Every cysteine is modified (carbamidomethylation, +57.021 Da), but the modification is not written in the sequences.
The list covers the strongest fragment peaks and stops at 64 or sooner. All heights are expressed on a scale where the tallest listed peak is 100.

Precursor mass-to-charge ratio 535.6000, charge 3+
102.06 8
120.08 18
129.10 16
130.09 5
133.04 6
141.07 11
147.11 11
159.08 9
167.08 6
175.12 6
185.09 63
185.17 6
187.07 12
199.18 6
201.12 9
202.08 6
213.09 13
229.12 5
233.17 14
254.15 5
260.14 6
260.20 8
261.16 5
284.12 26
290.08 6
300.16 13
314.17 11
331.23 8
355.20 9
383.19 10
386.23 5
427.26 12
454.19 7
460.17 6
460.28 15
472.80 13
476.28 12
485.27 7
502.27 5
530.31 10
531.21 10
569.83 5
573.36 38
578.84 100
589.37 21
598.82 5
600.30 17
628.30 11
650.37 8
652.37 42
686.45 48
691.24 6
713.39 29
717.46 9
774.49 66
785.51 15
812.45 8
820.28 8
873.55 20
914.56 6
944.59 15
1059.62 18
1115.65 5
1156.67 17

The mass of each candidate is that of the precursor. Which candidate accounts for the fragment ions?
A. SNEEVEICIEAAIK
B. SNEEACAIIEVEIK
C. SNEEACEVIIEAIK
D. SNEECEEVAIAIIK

C = SNEEACEVIIEAIK. b and y ion matches: 5 for A, 7 for B, 13 for C and 4 for D.

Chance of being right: 99%
Assigned peaks:
mz,ion
102.06,imm E
129.10,y1-18
130.09,y1-17
133.04,imm C(cam)
147.11,y1
202.08,b2
260.20,y2
331.23,y3
460.17,b4
460.28,y4
531.21,b5
573.36,y5
686.45,y6
691.24,b6
785.51,y7
820.28,b7
914.56,y8